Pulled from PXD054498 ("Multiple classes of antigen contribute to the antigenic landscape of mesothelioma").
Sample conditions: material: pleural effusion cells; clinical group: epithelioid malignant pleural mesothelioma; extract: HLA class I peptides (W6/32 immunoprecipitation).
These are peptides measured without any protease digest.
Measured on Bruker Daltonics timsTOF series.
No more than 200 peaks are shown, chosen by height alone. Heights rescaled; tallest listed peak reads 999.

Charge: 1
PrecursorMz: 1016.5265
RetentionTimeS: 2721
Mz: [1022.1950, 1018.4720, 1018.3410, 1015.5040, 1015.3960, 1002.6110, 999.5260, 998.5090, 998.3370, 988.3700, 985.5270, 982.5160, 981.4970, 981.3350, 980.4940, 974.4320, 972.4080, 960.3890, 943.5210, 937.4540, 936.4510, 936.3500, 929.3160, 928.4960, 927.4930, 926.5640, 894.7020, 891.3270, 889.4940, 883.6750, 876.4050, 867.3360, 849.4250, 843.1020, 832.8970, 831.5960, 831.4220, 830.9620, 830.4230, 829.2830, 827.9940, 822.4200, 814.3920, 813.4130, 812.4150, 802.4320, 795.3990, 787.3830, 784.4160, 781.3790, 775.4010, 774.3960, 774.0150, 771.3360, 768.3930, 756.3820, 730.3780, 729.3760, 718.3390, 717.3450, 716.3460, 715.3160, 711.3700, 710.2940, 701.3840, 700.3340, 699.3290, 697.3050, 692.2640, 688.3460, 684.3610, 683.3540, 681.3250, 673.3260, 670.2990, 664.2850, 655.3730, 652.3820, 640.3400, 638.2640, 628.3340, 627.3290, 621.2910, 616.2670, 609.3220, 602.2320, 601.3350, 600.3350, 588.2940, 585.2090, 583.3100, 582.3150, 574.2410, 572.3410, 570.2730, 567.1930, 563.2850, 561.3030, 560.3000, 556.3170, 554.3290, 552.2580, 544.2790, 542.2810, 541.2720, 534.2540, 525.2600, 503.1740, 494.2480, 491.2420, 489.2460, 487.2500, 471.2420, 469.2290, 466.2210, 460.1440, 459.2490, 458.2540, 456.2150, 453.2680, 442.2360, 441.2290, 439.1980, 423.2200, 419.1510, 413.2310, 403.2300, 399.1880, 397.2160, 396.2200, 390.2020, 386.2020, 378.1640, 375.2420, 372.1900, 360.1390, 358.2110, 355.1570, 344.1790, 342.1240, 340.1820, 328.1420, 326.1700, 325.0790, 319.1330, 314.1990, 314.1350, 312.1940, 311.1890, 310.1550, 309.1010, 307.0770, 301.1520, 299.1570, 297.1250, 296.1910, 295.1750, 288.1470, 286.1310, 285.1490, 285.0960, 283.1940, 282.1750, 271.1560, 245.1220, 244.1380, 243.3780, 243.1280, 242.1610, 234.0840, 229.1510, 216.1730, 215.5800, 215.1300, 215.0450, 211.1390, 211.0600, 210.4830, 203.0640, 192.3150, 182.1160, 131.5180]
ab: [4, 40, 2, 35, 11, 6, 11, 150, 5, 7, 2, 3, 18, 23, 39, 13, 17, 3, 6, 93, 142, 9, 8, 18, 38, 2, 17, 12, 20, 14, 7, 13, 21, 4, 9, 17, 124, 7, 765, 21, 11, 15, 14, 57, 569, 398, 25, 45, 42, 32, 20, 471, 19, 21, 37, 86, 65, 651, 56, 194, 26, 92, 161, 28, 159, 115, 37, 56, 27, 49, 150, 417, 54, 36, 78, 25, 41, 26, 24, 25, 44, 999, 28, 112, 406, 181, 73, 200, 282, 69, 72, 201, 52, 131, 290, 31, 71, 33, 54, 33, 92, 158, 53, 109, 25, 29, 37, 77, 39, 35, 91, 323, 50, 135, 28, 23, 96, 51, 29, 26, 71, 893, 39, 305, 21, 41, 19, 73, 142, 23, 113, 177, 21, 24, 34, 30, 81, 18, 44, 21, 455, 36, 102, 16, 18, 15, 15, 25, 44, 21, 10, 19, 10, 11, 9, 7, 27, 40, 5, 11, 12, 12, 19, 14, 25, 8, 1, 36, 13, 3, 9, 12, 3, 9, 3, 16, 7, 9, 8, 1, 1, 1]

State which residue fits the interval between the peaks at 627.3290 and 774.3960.
The observed gap, 147.0670, agrees with the residue mass of phenylalanine (F), 147.0684.

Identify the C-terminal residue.
Alanine, written A.

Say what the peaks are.
mz,ion
627.3290,y(6)
774.3960,y(7)
243.1280,b(2)
390.2020,b(3)
487.2500,b(4)
600.3350,b(5)
729.3760,b(6)
830.4230,b(7)
399.1880,y(4)-18
609.3220,y(6)-18
756.3820,y(7)-18
711.3700,b(6)-18
812.4150,b(7)-18
459.2490,a(4)
572.3410,a(5)
701.3840,a(6)
802.4320,a(7)
998.5090,precursor-18
211.1390,internal PL
245.1220,internal FP
326.1700,internal LET-18
328.1420,internal ETP
340.1820,internal PLE
344.1790,internal LET
358.2110,internal IFP
441.2290,internal PLET
442.2360,internal PLET iso1
601.3350,b(5) iso1
628.3340,y(6) iso1
730.3780,b(6) iso1
775.4010,y(7) iso1
813.4130,b(7)-18 iso1
831.4220,b(7) iso1
999.5260,precursor-18 iso1

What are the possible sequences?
{"EIFPLETPA": "very high, 99%"}

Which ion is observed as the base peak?
m/z 627.3290 is identified as y(6), representing the last 6 residues (PLETPA), charge 1+.

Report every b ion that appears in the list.
b2, b3, b4, b5, b6 and b7.

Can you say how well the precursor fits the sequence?
With a calculated m/z of 1016.5299, the error comes to -3.3 ppm.